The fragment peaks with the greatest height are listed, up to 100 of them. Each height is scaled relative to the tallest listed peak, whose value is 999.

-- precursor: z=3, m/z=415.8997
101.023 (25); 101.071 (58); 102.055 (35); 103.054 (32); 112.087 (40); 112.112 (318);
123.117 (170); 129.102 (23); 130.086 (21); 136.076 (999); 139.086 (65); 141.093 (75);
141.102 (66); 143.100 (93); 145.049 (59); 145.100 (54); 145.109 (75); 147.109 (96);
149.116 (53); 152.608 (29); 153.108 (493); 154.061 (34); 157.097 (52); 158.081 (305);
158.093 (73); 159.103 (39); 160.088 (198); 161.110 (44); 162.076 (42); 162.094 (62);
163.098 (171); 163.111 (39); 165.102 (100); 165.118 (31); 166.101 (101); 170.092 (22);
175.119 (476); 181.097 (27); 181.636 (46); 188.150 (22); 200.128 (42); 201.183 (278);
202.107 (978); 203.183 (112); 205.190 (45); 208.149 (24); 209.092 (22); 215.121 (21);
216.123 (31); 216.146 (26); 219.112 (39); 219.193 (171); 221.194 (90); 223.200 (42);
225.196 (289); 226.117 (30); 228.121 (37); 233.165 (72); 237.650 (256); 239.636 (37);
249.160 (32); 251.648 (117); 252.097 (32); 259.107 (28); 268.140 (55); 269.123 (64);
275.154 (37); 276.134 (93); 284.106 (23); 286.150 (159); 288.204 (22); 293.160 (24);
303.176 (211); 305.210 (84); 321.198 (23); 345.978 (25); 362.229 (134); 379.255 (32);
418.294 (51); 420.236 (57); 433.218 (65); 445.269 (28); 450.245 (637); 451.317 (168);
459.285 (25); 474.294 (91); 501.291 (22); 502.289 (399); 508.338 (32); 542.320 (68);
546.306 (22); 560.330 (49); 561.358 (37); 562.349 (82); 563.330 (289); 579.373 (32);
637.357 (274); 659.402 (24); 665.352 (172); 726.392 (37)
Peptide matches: {"(+304.21)-GTGYLFQR": 0.99}
Modifications: an iTRAQ 8-plex tag on the N-terminus; Calculated mass: 1244.6820 Da; Protein match: Probable transcriptional regulator ycf27 (MAE_22160, B0JG33); Location: 232-239; Taxon: Microcystis aeruginosa
Annotation: 175.119 y1; 303.176 y2; 450.245 y3; 563.330 y4; 726.392 y5; 158.093 y1-NH3; 286.150 y2-NH3; 433.218 y3-NH3; 546.306 y4-NH3; 445.269 b2-H2O; 502.289 b3-H2O; 665.352 b4-H2O; 101.071 imm Q; 112.087 imm R-NH3; 136.076 imm Y; 305.210 whole tag

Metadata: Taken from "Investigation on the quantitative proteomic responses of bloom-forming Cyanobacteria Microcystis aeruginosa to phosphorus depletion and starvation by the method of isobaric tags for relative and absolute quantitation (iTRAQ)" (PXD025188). The sample was prepared from Microcystis aeruginosa. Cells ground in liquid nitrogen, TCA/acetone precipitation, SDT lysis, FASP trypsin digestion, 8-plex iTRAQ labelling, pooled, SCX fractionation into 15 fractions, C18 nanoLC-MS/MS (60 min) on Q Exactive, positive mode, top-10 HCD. The sample was digested using trypsin. The fragmentation method was HCD, and the measurements were made on Q Exactive HF.